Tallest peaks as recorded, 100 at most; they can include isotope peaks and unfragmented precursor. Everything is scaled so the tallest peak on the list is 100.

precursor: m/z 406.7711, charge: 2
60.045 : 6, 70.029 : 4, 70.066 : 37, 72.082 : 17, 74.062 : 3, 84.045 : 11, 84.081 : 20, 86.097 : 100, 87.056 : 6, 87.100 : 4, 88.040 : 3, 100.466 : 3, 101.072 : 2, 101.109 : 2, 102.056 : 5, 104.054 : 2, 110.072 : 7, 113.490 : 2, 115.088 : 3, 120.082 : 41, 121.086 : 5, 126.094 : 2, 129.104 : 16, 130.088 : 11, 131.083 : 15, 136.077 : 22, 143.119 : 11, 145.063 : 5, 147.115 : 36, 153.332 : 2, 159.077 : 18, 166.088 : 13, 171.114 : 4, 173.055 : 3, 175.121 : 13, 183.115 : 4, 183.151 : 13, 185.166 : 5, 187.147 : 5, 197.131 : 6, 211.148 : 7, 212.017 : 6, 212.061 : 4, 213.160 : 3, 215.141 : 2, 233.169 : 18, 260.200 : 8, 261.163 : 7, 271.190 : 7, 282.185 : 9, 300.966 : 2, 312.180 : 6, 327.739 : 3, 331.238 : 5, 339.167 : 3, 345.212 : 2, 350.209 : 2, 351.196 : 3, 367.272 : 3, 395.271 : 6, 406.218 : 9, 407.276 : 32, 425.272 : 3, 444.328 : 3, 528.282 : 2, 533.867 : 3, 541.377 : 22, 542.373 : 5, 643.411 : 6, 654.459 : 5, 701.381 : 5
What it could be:
1. SALPLAIK (0.98)
PTMs: none | Molecular formula: C38H69N9O10 | Theoretical neutral mass: 811.5167 Da | Error: +13.4 ppm | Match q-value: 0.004 | Stretches of unproven order: S1-A2
Peak assignments:
147.115  y(1)+
260.200  y(2)+
331.238  y(3)+
444.328  y(4)+
541.377  y(5)+
271.190  y(5)++
654.459  y(6)+
327.739  y(6)++
159.077  b(2)+
129.104  y(1)-H2O+
130.088  y(1)-NH3+
60.045  a(1)+
131.083  a(2)+
183.151  LP-CO internal
211.148  LP internal
282.185  ALP internal
395.271  ALPL internal
70.066  Imm-P
84.081  Imm-K-NH3
86.097  Imm-L/I
101.109  Imm-K
87.100  Imm-L/I 13C

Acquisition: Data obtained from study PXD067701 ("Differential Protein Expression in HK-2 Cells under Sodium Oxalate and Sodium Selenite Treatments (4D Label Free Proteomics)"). Organism: Homo sapiens. Sample conditions: strain: HK-2; material: cells; treatment: sodium oxalate. The proteins were cleaved with trypsin. Data were collected with HCD fragmentation on Q Exactive.